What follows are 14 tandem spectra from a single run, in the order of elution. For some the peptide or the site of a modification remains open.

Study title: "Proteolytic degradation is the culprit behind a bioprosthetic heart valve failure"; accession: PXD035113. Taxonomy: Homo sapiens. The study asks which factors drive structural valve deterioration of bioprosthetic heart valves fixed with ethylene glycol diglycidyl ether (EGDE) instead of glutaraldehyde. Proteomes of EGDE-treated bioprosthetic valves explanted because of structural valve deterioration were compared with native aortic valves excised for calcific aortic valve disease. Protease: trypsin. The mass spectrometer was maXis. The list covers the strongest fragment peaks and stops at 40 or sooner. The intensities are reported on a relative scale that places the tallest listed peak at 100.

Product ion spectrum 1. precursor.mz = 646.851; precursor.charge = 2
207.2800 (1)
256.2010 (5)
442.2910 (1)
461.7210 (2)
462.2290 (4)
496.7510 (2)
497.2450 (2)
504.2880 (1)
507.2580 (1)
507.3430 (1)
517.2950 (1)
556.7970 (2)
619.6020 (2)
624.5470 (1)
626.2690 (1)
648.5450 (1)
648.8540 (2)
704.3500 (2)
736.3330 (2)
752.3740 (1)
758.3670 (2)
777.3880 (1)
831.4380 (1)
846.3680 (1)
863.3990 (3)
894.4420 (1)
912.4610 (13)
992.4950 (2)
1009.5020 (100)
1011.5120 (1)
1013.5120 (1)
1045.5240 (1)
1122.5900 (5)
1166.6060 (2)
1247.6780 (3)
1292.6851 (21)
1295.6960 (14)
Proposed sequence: [+57.0215]-LLPHANEVSQK (confidence 40%)
Interpreted peaks:
a2 256.2010
y9-NH3^2+ 496.7510
y6 704.3500
y7-NH3 758.3670
y8-H2O 894.4420
y8 912.4610
y9-NH3 992.4950
y9 1009.5020
y10 1122.5900

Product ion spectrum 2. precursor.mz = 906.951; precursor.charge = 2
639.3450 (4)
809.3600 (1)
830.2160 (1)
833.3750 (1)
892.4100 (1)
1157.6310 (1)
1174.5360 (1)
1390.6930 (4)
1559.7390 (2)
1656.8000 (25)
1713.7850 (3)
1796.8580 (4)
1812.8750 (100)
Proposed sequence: VGPP[+15.9949]GPSGNAGPP[+15.9949]GPP[+15.9949]GPAGK (confidence 30%)
Interpreted peaks:
y7 639.3450
b10-NH3 833.3750
b14 1174.5360
y18 1559.7390
y19 1656.8000
y20 1713.7850
parent 1812.8750

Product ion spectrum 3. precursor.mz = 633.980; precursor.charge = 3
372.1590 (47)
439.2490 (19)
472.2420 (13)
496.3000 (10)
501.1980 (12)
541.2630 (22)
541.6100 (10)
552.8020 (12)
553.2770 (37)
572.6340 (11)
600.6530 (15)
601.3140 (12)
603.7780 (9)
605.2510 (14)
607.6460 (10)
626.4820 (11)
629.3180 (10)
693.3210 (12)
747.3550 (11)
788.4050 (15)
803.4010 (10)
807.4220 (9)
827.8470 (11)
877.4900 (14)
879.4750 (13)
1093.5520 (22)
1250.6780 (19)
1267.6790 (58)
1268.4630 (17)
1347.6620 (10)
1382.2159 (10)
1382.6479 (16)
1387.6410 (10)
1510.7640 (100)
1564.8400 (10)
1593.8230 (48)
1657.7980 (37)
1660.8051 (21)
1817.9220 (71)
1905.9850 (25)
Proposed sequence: EIM[+15.9949]ENYNIALRW[+31.9898]TAK (confidence 35%)
Interpreted peaks:
b3-H2O 372.1590
y7^2+ 439.2490
b4-H2O 501.1980
y7 877.4900
y10 1267.6790
y12 1510.7640
y13 1657.7980

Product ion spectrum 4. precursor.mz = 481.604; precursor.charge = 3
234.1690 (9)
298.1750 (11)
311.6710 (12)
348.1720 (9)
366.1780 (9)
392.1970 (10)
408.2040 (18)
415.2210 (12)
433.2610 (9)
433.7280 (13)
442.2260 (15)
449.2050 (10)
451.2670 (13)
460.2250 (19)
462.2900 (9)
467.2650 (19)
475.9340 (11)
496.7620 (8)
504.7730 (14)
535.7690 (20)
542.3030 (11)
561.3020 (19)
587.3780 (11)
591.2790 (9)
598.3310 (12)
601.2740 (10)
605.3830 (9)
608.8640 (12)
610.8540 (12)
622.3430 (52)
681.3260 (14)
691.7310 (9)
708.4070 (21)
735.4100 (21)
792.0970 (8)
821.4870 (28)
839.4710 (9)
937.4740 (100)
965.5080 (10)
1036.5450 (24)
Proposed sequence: unassigned

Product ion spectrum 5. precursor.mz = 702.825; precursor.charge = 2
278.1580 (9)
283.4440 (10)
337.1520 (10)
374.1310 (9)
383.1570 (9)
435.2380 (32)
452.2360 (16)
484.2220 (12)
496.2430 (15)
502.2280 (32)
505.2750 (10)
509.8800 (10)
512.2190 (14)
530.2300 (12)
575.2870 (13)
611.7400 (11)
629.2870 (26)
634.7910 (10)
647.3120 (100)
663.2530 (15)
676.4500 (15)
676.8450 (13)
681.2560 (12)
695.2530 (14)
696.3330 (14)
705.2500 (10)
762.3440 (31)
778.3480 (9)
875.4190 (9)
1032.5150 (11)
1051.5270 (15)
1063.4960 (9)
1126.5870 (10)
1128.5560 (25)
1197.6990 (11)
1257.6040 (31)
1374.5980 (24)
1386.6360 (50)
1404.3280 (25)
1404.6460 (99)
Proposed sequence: FED[-18.0106]GVLDPDYPR (confidence 45%) or FE[-18.0106]DGVLDPDYPR (confidence 40%)
Protein: Vitronectin (VTN, P04004); Protein positions: 230-241
Interpreted peaks under the best match:
b3 374.1310
int(ED[-18.0106]GV) 383.1570
y3 435.2380
a5 502.2280
b5-H2O 512.2190
b5 530.2300
y11^2+ 629.2870
y5 647.3120
y6 762.3440
y7 875.4190
parent 1404.6460

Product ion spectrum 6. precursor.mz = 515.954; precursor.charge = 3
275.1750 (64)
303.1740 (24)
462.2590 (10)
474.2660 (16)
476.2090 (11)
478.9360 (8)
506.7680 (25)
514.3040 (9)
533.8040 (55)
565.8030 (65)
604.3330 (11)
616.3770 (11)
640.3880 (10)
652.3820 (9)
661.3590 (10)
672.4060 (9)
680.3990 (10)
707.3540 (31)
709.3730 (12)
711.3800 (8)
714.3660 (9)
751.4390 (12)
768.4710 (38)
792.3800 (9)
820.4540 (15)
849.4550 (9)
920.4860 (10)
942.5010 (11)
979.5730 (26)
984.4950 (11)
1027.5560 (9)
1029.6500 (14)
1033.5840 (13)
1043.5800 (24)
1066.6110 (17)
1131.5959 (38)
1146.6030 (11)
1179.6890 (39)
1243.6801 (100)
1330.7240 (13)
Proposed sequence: [+26.0157]-IYISGM[+15.9949]APRPSLAK (confidence 35%)
Interpreted peaks:
a2 275.1750
b2 303.1740
y11-CH4SO^2+ 533.8040
y11^2+ 565.8030
b6 707.3540
y7-NH3 751.4390
y7 768.4710
y10-CH4SO 979.5730
y10 1043.5800
y11-CH4SO 1066.6110
y12-CH4SO 1179.6890
y12 1243.6801

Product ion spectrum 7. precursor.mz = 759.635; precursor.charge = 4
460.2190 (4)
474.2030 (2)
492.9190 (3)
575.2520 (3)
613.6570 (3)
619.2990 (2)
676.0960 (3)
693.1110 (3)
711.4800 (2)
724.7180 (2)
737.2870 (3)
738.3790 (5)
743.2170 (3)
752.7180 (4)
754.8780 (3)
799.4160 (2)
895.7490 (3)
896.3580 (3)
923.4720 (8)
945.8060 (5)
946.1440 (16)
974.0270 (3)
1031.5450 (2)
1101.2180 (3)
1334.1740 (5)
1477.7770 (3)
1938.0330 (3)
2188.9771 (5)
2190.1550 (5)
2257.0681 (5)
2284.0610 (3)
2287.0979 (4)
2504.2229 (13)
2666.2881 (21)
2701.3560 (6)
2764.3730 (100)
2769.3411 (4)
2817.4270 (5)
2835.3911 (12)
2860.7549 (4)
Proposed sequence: none found

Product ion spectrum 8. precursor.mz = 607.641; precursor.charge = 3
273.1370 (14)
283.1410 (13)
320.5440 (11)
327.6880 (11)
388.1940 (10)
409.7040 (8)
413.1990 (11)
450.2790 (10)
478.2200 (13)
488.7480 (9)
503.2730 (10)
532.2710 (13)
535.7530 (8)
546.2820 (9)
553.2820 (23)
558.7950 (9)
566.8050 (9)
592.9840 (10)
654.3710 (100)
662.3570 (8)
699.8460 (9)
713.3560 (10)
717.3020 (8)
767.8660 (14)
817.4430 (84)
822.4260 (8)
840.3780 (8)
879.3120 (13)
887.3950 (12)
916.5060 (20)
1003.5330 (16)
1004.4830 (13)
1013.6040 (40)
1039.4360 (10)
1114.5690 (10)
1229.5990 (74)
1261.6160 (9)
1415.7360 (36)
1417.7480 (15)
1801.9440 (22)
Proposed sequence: YKNWPESVYFFK[+57.0215]R (confidence 25%)
Interpreted peaks:
y4^2+ 327.6880
b3-H2O 388.1940
y4 654.3710
y10-NH3^2+ 699.8460
y5 817.4430
b7-H2O 887.3950
y6 916.5060
y7 1003.5330
b8 1004.4830
y8-H2O 1114.5690

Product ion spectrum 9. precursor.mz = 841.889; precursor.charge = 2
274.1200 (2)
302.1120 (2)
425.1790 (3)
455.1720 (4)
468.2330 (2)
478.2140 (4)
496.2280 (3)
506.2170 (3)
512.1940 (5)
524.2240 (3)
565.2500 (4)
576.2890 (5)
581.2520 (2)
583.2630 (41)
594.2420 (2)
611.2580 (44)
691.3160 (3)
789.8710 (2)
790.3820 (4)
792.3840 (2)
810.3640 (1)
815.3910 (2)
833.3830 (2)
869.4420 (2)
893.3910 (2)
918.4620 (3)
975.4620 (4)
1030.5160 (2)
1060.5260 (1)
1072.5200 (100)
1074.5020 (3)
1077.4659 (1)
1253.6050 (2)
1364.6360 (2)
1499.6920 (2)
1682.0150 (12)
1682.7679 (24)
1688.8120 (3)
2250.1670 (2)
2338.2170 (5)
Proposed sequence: DWH[+15.9949]GVPGQVDAAMAGR (confidence 65%) or DW[+15.9949]HGVPGQVDAAMAGR (confidence 10%)
Interpreted peaks under the best match:
a2 274.1200
b2 302.1120
b3 455.1720
int(WH[+15.9949]GV) 496.2280
b4 512.1940
y6 576.2890
b11-NH3^2+ 581.2520
a5 583.2630
b5 611.2580
y7 691.3160
y8 790.3820
parent-NH3^2+ 833.3830
b8 893.3910
y9 918.4620
y10 975.4620
y11 1072.5200
y14-NH3 1364.6360
parent 1682.7679

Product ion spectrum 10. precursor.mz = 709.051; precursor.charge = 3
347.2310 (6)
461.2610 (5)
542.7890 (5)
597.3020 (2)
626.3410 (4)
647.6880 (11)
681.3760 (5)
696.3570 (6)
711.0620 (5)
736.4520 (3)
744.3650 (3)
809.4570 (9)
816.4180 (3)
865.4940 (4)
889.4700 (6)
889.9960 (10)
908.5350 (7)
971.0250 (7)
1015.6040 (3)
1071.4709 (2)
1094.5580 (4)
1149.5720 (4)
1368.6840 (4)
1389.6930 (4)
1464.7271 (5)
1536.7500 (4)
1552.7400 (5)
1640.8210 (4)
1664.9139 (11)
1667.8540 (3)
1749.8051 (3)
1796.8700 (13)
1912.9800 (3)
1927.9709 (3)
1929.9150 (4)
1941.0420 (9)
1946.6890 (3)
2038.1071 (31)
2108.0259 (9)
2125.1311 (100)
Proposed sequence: SPYIDK[+57.0215]ITHYNYLILSK (confidence 25%) or SPYID[+57.0215]KITHYNYLILSK (confidence 10%)
Interpreted peaks under the best match:
y3 347.2310
y10^2+ 626.3410
y15^3+ 647.6880
y6 736.4520
b6-NH3 744.3650
y15^2+ 971.0250
b9-H2O 1094.5580
b11 1389.6930
b12 1552.7400
y13 1664.9139
y15 1941.0420
y16 2038.1071
parent 2125.1311

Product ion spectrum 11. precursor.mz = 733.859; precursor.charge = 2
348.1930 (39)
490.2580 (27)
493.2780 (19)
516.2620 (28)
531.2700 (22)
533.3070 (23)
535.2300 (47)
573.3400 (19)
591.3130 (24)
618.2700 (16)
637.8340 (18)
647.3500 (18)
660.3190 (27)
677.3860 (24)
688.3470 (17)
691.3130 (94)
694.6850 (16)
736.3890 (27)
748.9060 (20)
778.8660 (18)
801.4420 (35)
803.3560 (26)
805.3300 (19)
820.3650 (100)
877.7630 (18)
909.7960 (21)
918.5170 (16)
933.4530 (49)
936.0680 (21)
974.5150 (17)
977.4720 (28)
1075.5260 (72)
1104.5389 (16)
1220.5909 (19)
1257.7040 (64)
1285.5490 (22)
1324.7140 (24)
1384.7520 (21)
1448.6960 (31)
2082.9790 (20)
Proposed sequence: FVTWIEGVMRN[+0.9840]N (confidence 65%) or FVTWIEGVMRNN[+0.9840] (confidence 25%)
Protein: Plasminogen (PLG, P00747); Protein positions: 799-810
Interpreted peaks under the best match:
b3 348.1930
b4-H2O 516.2620
y4 535.2300
b5 647.3500
y11^2+ 660.3190
y6 691.3130
y7 820.3650
y8 933.4530
y10 1220.5909

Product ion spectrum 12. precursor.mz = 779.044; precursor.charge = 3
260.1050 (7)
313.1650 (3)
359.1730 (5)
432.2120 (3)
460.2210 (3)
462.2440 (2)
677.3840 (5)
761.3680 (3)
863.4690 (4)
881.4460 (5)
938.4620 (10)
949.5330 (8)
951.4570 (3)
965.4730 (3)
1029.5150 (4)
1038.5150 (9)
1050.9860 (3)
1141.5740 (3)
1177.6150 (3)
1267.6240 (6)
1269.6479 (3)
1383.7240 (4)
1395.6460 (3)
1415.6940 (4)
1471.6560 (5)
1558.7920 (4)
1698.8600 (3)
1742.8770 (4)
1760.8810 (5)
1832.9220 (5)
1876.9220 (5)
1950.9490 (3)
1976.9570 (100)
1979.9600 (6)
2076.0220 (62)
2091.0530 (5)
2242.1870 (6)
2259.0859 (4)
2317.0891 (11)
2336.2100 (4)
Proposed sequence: GW[+15.9949]VTDGFSSLKDYWSTVKDK (confidence 40%)
Interpreted peaks:
b2 260.1050
b3 359.1730
b4 460.2210
y6 677.3840
y7 863.4690
y16^2+ 938.4620
y18-H2O^2+ 1029.5150
y18^2+ 1038.5150
y9 1141.5740
y10 1269.6479
y15-H2O 1742.8770
y15 1760.8810
y17 1976.9570
y18 2076.0220

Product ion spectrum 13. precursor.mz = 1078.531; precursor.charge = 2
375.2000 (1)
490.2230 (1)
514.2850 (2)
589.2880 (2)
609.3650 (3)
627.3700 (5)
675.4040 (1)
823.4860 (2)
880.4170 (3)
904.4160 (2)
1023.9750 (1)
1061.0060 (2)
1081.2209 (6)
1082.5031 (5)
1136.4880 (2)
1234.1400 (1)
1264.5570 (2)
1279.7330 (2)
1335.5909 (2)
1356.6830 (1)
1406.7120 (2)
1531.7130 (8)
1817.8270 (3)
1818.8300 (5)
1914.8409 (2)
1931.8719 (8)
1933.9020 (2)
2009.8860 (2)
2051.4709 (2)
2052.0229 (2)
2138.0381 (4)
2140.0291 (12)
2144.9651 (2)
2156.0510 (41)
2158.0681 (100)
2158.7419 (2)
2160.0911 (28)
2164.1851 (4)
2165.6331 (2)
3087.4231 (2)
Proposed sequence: ILLQ[-17.0265]GTP[+15.9949]VAQMTEDAVDAER (confidence 40%)
Interpreted peaks:
y3 375.2000
y4 490.2230
y5 589.2880
b6 609.3650
y8 904.4160
y10 1136.4880
y11 1264.5570
y12 1335.5909
parent 2156.0510

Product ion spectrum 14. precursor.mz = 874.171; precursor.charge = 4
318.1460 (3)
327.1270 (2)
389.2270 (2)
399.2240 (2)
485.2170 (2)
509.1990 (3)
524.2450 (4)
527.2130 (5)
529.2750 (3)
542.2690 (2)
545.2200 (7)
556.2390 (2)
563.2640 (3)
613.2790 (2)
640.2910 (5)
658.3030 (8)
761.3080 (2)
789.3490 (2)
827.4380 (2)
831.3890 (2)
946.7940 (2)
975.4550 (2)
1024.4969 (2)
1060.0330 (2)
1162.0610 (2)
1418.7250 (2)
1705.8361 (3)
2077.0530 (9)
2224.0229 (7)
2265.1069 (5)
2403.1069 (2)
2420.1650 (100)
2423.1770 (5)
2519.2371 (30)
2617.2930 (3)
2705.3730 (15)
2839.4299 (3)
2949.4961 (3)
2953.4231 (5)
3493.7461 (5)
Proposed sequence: GSAEAELMSVVPVFYVFHYLETGNHWNIFH (confidence 90%)
Mods: none; Matched intensity: 72%; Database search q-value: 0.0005; Protein: Complement C5 (C5, P01031); Protein positions: 1006-1035
Interpreted peaks:
b4-H2O 327.1270
b6-H2O 527.2130
b6 545.2200
y9^2+ 563.2640
b7-H2O 640.2910
b7 658.3030
b8 789.3490
b10 975.4550
y18^2+ 1162.0610
y17 2224.0229
y19-NH3 2403.1069
y19 2420.1650
y20 2519.2371
y22 2705.3730
y24 2949.4961